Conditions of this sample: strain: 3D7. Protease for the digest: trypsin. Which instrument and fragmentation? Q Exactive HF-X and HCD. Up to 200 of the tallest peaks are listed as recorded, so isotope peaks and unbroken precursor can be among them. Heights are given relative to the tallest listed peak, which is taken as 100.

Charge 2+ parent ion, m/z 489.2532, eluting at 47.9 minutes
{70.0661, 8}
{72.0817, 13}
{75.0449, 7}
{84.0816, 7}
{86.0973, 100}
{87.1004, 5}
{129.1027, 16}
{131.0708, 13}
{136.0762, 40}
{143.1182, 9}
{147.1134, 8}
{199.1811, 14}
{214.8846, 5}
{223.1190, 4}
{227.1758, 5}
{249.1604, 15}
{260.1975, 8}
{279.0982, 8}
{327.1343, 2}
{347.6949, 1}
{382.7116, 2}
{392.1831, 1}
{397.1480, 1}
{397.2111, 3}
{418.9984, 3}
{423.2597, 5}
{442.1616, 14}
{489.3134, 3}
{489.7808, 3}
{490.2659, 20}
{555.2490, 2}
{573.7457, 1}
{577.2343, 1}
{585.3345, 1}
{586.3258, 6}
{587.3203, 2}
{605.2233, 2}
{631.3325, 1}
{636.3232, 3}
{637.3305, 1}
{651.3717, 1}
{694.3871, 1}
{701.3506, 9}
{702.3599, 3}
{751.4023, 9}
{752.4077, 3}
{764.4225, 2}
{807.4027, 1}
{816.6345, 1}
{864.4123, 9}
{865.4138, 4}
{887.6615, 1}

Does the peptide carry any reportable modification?
Nope.

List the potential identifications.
{"IYDYYLK": "90%"}

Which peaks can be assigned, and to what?
mz,ion
147.1134,y1
260.1975,y2
423.2597,y3
586.3258,y4
701.3506,y5
864.4123,y6
392.1831,b3
555.2490,b4
129.1027,y1-H2O
249.1604,a2
279.0982,internal YD
327.1343,internal YY
442.1616,internal YDY
605.2233,internal YDYY
84.0816,K-NH3 immonium
86.0973,L/I immonium
136.0762,Y immonium
87.1004,L/I immonium M+1
702.3599,y5 M+1
865.4138,y6 M+1